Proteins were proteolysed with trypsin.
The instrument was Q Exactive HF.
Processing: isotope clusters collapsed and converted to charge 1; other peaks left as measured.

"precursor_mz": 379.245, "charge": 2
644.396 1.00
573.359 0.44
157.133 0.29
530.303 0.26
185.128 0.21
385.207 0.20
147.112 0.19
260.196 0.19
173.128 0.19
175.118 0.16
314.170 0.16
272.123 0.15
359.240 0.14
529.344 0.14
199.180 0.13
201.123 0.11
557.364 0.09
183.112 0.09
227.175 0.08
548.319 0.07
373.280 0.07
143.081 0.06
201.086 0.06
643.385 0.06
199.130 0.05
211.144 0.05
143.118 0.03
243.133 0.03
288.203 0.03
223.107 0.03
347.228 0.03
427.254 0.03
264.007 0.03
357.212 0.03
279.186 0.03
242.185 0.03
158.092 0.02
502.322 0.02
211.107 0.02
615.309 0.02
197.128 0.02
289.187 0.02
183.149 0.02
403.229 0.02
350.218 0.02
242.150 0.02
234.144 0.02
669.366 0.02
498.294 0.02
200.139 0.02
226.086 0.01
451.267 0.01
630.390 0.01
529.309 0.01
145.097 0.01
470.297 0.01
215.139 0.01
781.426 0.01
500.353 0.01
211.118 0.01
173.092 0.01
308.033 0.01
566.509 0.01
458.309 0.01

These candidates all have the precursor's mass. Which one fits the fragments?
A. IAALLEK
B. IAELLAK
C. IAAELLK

Answer: C

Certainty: very likely
Assignments: int AA at 143.081, y1 at 147.112, a2 at 157.133, int AE-CO at 173.092, b2 at 185.128, int LL-CO at 199.180, int AE at 201.086, int EL-CO at 215.139, int LL at 227.175, y2-H2O at 242.185, int EL at 243.133, y2 at 260.196, int AAE at 272.123, int AEL at 314.170, a4 at 357.212, y3 at 373.280, b4 at 385.207, int AELL at 427.254, a5 at 470.297, b5 at 498.294, y4 at 502.322, y5 at 573.359, y6 at 644.396